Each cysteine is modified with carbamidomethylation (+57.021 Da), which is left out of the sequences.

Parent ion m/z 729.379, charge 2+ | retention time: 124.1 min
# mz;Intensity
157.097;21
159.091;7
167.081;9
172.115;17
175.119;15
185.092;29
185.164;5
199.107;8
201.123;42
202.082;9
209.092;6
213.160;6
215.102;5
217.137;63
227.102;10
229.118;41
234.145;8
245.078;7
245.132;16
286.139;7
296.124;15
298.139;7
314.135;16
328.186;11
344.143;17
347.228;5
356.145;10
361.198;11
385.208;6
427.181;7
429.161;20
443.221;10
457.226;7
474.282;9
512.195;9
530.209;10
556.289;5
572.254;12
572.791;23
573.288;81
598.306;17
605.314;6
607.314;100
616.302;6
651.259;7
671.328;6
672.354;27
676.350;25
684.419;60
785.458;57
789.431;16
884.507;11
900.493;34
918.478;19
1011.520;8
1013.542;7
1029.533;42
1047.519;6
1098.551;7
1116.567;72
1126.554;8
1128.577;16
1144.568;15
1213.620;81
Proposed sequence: MLPSEDTPIIWR, 0.99
Elemental formula: C66H104N16O19S | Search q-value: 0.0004 | From protein: Iron-sulfur cluster carrier protein (mrp, O66946) | Location: 191-202 | Species: Aquifex aeolicus | Precursor neutral mass: 1456.743 Da | Cleavage: one end was not made by the enzyme | Order not shown by the fragments: M1-L2, D6-T7, P8-I9
Peak annotations: 175.119 y1; 361.198 y2; 474.282 y3; 684.419 y5; 900.493 y7; 1029.533 y8; 1116.567 y9; 1213.620 y10; 607.314 y10++; 245.132 b2; 1011.520 y8-H2O; 1098.551 y9-H2O; 598.306 y10-H2O++; 217.137 a2; 157.097 int PS-CO; 167.081 int PS-H2O; 185.092 int PS; 199.107 int TP; 245.078 int ED; 296.124 int PSE-H2O; 314.135 int PSE; 429.161 int PSED; 530.209 int PSEDT; 159.091 W immonium

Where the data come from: The sample was taken from Aquifex aeolicus. Sample conditions: strain: VF5; material: cells; medium: SME mineral medium with thiosulfate under H2/CO2; time: late exponential phase; extract: total protein extract (5% SDS), S-Trap digestion. Digestion of the proteins employed trypsin. The instrument in this experiment was Q Exactive; ions were fragmented by HCD.